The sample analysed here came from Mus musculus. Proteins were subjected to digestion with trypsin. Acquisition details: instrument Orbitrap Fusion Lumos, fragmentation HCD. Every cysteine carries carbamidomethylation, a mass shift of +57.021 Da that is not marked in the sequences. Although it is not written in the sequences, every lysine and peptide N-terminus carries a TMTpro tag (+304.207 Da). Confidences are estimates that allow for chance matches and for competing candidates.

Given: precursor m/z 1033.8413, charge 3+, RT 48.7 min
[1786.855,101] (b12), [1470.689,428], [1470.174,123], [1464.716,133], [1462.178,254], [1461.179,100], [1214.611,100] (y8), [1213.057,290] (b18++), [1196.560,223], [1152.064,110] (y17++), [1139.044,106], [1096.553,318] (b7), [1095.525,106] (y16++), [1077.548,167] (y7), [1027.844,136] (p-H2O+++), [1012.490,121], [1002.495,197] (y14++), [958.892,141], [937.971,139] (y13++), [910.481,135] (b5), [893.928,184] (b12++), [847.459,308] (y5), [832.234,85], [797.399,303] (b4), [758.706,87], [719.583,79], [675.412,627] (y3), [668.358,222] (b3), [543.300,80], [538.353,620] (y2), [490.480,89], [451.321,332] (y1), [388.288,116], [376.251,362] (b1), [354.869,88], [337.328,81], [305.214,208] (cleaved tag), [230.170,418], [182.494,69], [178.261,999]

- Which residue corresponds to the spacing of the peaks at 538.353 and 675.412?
  The residue mass of histidine (H) is 137.059, which matches the gap of 137.059.

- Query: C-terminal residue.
  Lysine, K.

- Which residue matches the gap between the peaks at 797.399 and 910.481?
  Gap 113.082: leucine or isoleucine (L/I), residue mass 113.084.

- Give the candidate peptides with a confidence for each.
  AYEEIADEERFEVHTEGDHSK - 99%

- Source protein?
  Myomesin 2 (Myom2, Q14BI5), residues 946 to 966.